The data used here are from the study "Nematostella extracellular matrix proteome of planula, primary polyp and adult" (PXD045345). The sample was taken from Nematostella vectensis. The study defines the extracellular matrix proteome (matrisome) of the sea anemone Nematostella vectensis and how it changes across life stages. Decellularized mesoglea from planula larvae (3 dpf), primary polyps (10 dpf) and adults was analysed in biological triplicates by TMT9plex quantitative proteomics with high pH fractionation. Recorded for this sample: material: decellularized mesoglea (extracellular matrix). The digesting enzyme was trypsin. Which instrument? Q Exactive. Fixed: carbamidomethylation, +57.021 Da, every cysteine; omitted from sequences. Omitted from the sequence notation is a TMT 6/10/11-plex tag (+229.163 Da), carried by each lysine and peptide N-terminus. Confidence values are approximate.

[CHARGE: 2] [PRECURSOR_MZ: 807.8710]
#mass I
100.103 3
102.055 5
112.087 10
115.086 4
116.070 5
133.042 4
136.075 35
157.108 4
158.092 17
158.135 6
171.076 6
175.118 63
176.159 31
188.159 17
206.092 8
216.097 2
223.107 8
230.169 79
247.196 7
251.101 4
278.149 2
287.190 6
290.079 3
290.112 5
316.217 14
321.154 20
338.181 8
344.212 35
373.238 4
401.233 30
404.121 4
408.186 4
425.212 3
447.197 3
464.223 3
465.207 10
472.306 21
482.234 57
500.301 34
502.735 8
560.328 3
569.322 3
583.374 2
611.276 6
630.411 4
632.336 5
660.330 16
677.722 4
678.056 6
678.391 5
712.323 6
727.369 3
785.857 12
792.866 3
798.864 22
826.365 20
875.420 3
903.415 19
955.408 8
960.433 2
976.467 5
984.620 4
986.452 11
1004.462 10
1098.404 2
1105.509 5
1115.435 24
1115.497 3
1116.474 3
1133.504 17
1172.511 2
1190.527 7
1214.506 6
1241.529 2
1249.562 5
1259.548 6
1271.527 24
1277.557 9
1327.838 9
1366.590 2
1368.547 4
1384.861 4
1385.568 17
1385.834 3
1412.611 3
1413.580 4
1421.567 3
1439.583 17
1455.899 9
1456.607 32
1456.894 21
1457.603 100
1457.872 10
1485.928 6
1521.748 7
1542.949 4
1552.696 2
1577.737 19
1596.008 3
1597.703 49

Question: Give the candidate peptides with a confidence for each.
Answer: NGVCENTEGSYR
Reliability: 0.99

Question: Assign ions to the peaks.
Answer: 230.169: intact tag, 175.118: y1, 482.234: y4, 344.212: b1, 136.075: immonium Y, 500.301: b3, 401.233: b2, 1271.527: y11, 1115.435: y9, 798.864: precursor-18^2, 472.306: a3, 826.365: y7, 321.154: y2-17, 903.415: b6, 158.092: y1-17, 1133.504: b8, 660.330: b4, 316.217: a1, 986.452: b7-18, 112.087: immonium R-17, 1004.462: b7, 465.207: y4-17, 1277.557: b10, 223.107: int SY-28, 338.181: y2, 955.408: y8, 1190.527: b9, 611.276: y5, 712.323: y6, 1259.548: b10-18, 1214.506: y10, 1105.509: a8, 102.055: immonium E, 976.467: a7, 632.336: a4, 1249.562: a10, 251.101: int SY, 157.108: y1-18, 373.238: a2, 408.186: y3-17, 133.042: immonium C(cam), 404.121: int CEN, 425.212: y3, 290.079: int CE, 1115.497: b8-18, 1116.474: b8-17, 875.420: a6, 464.223: y4-18, 216.097: int NT, 1098.404: y9-17, 1172.511: b9-18

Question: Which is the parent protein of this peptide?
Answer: Uncharacterized protein (NEMVEDRAFT_v1g11770, A7SBY8), residues 279 to 290; the same sequence is also encoded elsewhere (other genes: 1).

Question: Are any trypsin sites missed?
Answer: Missed cleavages: none.

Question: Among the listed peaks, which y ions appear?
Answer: y1, y2, y3, y4, y5, y6, y7, y8, y9, y10 and y11.